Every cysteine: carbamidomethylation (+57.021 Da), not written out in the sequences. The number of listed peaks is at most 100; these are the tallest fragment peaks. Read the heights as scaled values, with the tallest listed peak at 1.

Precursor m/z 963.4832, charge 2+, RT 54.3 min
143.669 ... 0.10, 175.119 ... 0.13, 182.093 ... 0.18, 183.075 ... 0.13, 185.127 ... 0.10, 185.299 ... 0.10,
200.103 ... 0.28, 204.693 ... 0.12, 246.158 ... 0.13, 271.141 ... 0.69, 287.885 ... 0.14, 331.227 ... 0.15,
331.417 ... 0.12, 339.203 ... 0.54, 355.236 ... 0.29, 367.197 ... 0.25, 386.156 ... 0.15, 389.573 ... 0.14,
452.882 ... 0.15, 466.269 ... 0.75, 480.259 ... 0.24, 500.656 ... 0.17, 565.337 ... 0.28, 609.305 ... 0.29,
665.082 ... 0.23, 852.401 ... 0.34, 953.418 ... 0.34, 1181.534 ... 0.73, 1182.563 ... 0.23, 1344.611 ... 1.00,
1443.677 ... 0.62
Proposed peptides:
- QAAIVVYDITNEESFAR (high)
Molecular formula: C85H132N22O29; Monoisotopic mass: 1924.9531 Da; Precursor error: -0.6 ppm; Cleavages seen: 11 of 16; Source protein: Ras-related protein Rab-5A (RAB5A, P20339); Organism: Homo sapiens; Neutral mass: 1924.952 Da; Order not shown by the fragments: Q1-A2, I4-V5, D8-I9, N11-E12, S14-F15
Matched peaks: y11 = 1344.611; b5-NH3 = 466.269; y10 = 1181.534; b3 = 271.141; y12 = 1443.677; y7 = 852.401; y8 = 953.418; internal AAIV = 355.236; y5 = 609.305; b6-NH3 = 565.337; b2 = 200.103; b4-NH3 = 367.197; y4 = 480.259; b2-H2O = 182.093; y1 = 175.119; b2-NH3 = 183.075; y2 = 246.158; internal AI = 185.127

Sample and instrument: Taxon: Homo sapiens. Fragmentation technique: HCD.